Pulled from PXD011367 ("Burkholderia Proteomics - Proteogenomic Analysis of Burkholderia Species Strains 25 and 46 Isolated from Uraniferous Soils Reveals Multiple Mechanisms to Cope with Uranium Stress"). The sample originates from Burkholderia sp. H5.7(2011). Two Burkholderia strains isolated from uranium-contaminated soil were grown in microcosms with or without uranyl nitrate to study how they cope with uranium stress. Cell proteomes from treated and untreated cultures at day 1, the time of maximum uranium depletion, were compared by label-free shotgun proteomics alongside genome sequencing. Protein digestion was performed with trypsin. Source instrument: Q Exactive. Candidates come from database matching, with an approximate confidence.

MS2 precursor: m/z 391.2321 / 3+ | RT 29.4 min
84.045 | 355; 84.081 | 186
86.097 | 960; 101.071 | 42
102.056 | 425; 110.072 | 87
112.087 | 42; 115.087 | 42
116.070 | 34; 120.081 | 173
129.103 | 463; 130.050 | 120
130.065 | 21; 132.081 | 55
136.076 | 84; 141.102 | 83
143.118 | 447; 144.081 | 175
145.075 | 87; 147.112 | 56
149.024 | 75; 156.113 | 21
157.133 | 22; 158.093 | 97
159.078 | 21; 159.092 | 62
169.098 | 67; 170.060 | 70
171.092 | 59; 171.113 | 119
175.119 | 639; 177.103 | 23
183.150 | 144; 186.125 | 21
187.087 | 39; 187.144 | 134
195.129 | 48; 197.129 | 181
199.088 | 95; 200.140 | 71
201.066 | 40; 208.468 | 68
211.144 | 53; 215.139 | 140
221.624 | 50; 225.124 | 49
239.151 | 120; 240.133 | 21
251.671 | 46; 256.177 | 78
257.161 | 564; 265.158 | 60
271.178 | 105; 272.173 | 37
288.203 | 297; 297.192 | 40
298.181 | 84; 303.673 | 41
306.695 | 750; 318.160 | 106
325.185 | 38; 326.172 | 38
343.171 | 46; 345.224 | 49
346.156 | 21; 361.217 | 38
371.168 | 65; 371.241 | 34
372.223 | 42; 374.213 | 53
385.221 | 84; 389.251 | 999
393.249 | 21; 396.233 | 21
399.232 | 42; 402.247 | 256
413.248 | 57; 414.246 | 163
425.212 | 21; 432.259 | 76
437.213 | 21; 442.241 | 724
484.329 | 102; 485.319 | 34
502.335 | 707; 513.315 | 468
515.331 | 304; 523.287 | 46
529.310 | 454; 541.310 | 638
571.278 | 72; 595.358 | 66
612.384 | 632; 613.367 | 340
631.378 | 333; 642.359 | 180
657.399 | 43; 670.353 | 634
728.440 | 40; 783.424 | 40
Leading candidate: VREGVELTLR
Chance of being right: 99%
Share of listed intensity explained: 56% | Backbone bonds with an ion: 8 of 9 | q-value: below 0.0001 | Residues whose order the peaks leave open: V1-R2
Annotated peaks: 175.119 -> y1 | 288.203 -> y2 | 389.251 -> y3 | 195.129 -> y3^2 | 502.335 -> y4 | 251.671 -> y4^2 | 631.378 -> y5 | 256.177 -> b2 | 385.221 -> b3 | 442.241 -> b4 | 221.624 -> b4^2 | 541.310 -> b5 | 670.353 -> b6 | 158.093 -> y1-NH3 | 271.178 -> y2-NH3 | 371.241 -> y3-H2O | 372.223 -> y3-NH3 | 186.125 -> y3-H2O^2 | 484.329 -> y4-H2O | 613.367 -> y5-H2O | 239.151 -> b2-NH3 | 120.081 -> b2-NH3^2 | 425.212 -> b4-NH3 | 414.246 -> a4 | 513.315 -> a5 | 642.359 -> a6 | 187.144 -> int LT-CO | 197.129 -> int LT-H2O | 215.139 -> int LT | 343.171 -> int REG | 84.045 -> imm E-H2O | 86.097 -> imm L/I | 102.056 -> imm E | 112.087 -> imm R-NH3